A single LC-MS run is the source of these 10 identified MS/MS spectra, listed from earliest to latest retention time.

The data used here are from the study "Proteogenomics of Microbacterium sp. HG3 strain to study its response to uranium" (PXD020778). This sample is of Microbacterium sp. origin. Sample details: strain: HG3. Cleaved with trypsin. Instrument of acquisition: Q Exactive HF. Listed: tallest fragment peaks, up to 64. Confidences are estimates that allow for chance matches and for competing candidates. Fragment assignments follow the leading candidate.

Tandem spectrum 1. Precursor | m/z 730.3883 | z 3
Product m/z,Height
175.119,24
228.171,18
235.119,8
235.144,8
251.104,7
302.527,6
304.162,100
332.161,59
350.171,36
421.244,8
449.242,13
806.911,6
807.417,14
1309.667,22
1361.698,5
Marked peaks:
175.12	y1
304.16	y2
806.91	y14^2
350.17	b3
449.24	b4
332.16	b3-18
421.24	a4
228.17	internal VK
235.12	internal PH
251.10	internal SY
Putative IDs:
  VSYVKPHGALYNTIARDER, probability 90%

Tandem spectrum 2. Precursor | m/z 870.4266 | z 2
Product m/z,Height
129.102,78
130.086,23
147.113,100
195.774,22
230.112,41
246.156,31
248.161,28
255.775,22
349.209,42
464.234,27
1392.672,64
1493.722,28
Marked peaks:
147.11	y1
248.16	y2
349.21	y3
464.23	y4
230.11	b2
129.10	y1-18
130.09	y1-17
1493.72	y13-17
Putative IDs:
  TQSIADREIFDDTTK, probability 90%

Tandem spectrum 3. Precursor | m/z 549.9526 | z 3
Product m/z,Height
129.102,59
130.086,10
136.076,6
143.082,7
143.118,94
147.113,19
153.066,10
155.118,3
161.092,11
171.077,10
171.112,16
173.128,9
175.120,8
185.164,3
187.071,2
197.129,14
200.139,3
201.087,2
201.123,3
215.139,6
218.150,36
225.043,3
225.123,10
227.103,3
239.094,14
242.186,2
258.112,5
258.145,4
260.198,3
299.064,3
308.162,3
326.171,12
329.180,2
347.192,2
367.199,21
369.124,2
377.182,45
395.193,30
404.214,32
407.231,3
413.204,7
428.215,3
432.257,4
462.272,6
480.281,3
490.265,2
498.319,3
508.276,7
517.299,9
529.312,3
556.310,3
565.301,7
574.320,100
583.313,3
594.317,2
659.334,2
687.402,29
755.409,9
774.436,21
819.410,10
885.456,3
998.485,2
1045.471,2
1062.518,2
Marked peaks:
147.11	y1
260.20	y2
407.23	y3
819.41	y6
171.11	b2
258.15	b3
129.10	y1-18
130.09	y1-17
242.19	y2-18
529.31	y4-64
755.41	y6-64
1045.47	y8-17
143.12	a2
Putative IDs:
  GISSLKNEPEWM(ox)LK, probability 90%

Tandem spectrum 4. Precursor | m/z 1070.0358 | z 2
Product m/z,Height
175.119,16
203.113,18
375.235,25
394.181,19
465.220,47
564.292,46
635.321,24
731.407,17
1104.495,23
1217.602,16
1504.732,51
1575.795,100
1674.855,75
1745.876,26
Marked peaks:
175.12	y1
375.24	y3
731.41	y6
1104.50	y9
1217.60	y10
1504.73	y13
1575.80	y14
1674.86	y15
1745.88	y16
394.18	b4
465.22	b5
564.29	b6
635.32	b7
Putative IDs:
  AQGHAVASSLLEEDQLDTVR, probability 90%

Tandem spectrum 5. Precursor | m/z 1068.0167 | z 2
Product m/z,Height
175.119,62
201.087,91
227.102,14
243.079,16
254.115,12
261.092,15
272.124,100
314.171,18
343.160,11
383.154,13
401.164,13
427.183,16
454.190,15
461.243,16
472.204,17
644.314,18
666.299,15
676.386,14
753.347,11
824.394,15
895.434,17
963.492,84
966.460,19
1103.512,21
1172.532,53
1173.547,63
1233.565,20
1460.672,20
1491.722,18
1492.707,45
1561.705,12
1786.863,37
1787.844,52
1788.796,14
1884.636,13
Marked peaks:
175.12	y1
676.39	y6
963.49	y9
1491.72	y15
824.39	y16^2
261.09	b2
644.31	b5
1172.53	b11
243.08	b2-18
Putative IDs:
  (ac)-SMLNRPASGTDTGEIVASMR, probability 90%

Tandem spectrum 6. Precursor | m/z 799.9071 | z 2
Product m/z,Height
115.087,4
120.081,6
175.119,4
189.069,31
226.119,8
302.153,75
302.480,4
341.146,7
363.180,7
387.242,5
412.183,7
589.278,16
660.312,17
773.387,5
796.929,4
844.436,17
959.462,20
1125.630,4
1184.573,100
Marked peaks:
175.12	y1
363.18	y3
589.28	y5
660.31	y6
844.44	y8
959.46	y9
1184.57	y11
189.07	b2
302.15	b3
226.12	internal PQ
341.15	internal PQD
412.18	internal PQDA
Putative IDs:
  MGLLPQDAIAPEGMR, probability 99%

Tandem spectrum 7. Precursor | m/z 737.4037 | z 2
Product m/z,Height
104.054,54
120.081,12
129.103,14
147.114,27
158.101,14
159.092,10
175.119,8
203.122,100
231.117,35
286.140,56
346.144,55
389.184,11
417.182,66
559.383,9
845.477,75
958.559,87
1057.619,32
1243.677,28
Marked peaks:
147.11	y1
559.38	y5
845.48	y8
958.56	y9
1057.62	y10
231.12	b2
346.14	b3
417.18	b4
129.10	y1-18
203.12	a2
389.18	a4
286.14	internal VDA
104.05	immonium M
Putative IDs:
  MVDAVIGNDLSVIK, probability 99%

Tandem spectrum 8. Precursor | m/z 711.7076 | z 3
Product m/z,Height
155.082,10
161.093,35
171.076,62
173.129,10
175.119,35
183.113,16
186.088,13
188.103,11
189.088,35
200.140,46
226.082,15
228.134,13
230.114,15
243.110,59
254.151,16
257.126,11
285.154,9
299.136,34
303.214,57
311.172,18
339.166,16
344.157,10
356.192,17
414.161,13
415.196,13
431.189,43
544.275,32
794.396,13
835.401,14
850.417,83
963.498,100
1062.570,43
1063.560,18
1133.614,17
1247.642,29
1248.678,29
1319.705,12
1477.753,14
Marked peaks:
303.21	y2
850.42	y7
963.50	y8
1062.57	y9
1133.61	y10
1247.64	y11
189.09	b2
431.19	b4
544.28	b5
171.08	b2-18
299.14	b3-18
414.16	b4-17
161.09	a2
186.09	internal AN
200.14	internal NI-28
228.13	internal NI
230.11	internal TQ
243.11	internal QN
257.13	internal AAN
285.15	internal NAV
344.16	internal TQN
356.19	internal QNI
Putative IDs:
  STQNILSAANAVIGNNFDRK, probability 90%

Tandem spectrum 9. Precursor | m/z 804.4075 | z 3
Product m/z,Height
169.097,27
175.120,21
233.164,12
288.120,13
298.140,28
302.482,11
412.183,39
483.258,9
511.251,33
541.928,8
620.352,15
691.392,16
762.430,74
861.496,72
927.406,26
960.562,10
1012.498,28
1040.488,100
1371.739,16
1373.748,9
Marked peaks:
175.12	y1
620.35	y5
691.39	y6
762.43	y7
861.50	y8
960.56	y9
1371.74	y13
927.41	b7
1040.49	b8
1012.50	a8
169.10	internal PA
298.14	internal PAE
412.18	internal PAEN
511.25	internal PAENV
Putative IDs:
  FREMEYAIPAENVVAAFQAVR, probability 90%

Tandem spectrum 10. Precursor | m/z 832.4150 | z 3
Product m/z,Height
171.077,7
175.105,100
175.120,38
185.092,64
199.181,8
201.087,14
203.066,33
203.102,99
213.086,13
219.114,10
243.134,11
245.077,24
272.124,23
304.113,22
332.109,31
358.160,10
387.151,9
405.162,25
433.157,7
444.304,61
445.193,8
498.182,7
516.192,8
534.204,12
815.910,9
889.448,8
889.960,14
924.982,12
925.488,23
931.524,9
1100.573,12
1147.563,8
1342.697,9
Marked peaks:
175.12	y1
444.30	y3
931.52	y8
815.91	y15^2
889.45	y16^2
924.98	y17^2
203.10	b2
405.16	b4
534.20	b5
1100.57	y10-17
1342.70	y12-17
185.09	b2-18
272.12	b3-18
387.15	b4-18
516.19	b5-18
175.11	a2
201.09	internal AE
203.07	internal SD
219.11	internal AF
243.13	internal EL
245.08	internal DE
304.11	internal TSD
332.11	internal SDE
358.16	internal DEL
433.16	internal TSDE
445.19	internal SDEL
925.49	y17^2 M+1
Putative IDs:
  TTSDELAFAEAELGESLTADLRR, probability 90%